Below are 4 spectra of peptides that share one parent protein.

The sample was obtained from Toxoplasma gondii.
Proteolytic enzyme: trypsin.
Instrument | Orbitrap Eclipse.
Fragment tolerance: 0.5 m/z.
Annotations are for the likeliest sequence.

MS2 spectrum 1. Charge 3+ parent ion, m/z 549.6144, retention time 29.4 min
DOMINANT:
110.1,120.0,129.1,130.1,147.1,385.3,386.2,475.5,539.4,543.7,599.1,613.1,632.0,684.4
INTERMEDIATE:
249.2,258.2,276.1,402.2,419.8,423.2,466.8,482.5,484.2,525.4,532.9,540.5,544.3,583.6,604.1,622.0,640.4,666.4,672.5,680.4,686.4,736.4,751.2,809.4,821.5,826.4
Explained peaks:
147.1 → y1 +K
276.1 → y2 +E
423.2 → y3 +F
826.4 → y6 +QQF
532.9 → y8²⁺ +TH
583.6 → y9²⁺ +T
632.0 → y10²⁺ +P
385.3 → b3 +RLD
684.4 → b6 +PTT
821.5 → b7 +H
475.5 → b8²⁺ +Q
539.4 → b9²⁺ +Q
613.1 → b10²⁺ +F
686.4 → b11²⁺ +F
751.2 → b12²⁺ +E
258.2 → y2-H2O
809.4 → y6-NH3
666.4 → b6-H2O
129.1 → a1 or y1-H2O
482.5 → y7²⁺ or b4
680.4 → y5-H2O or y11-H2O²⁺
543.7 → p-H2O³⁺
110.1 → imm H
120.0 → imm F
386.2 → b3 13C
Candidate: RLDPTTHQQFFEK
Confidence: very strong

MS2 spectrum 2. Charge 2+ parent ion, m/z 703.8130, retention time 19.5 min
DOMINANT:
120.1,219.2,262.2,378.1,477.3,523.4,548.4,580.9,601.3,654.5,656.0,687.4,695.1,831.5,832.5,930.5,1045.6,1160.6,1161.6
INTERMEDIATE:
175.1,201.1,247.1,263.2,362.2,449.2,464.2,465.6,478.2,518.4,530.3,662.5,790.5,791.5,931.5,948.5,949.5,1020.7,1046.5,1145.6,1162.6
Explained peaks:
175.1 → y1 +R
262.2 → y2 +S
464.2 → y4 +SD
601.3 → y5 +H
831.5 → y7 +ET
930.5 → y8 +V
1045.6 → y9 +D
523.4 → y9²⁺
1160.6 → y10 +D
580.9 → y10²⁺
654.5 → y11²⁺ +F
247.1 → b2 +VF
362.2 → b3 +D
477.3 → b4 +D
1145.6 → b10
687.4 → b6-H2O
219.2 → a2
449.2 → a4
548.4 → a5
695.1 → p-H2O²⁺
120.1 → imm F
478.2 → b4 13C
832.5 → y7 13C
931.5 → y8 13C
1161.6 → y10 13C
Candidate: VFDDVETHSDSR
Confidence: very strong

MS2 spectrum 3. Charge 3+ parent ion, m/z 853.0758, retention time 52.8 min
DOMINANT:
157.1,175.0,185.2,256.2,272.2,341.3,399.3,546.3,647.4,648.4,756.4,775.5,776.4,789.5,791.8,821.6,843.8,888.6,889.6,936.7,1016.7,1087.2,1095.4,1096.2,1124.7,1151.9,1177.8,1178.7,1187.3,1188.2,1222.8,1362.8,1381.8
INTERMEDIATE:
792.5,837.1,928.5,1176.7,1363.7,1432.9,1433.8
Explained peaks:
175.0 → y1 +R
399.3 → y3 +SH
546.3 → y4 +F
647.4 → y5 +T
775.5 → y6 +Q
888.6 → y7 +L
1016.7 → y8 +Q
1176.7 → y9 +C(cam)
1362.8 → y11 +GE
936.7 → y16²⁺
1095.4 → y19²⁺ +STE
1151.9 → y20²⁺ +I
1187.3 → y21²⁺ +A
791.8 → y21³⁺
1222.8 → y22²⁺ +A
185.2 → b2 +IA
256.2 → b3 +A
1124.7 → b11
1381.8 → b14 +AGE
157.1 → a2 or y1-H2O
648.4 → y5 13C
776.4 → y6 13C
889.6 → y7 13C
1363.7 → y11 13C
Candidate: IAAISTEHATEAGEC(cam)QLQTFSHR
Confidence: very strong

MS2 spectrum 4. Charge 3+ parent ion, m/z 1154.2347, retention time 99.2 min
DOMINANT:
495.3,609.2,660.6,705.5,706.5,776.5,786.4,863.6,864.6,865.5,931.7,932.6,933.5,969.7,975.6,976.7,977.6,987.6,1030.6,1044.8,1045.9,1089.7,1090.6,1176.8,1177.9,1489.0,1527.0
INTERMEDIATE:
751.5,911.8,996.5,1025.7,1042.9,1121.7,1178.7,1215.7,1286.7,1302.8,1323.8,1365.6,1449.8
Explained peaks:
495.3 → y4
705.5 → y6 +PL
776.5 → y7 +A
863.6 → y8 +S
976.7 → y9 +L
1089.7 → y10 +L
1176.8 → y11 +S
1323.8 → y12 +F
786.4 → b8
1030.6 → b10 +DE
1215.7 → b12 +AN
1302.8 → b13 +S
1449.8 → b14 +F
706.5 → y6 13C
864.6 → y8 13C
977.6 → y9 13C
Candidate: TSVGPSTRDEANSFSASQLDSFSLLSAPLSNFK
Confidence: very strong

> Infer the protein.
Uncharacterized protein (TGME49_253140, S8F7L6).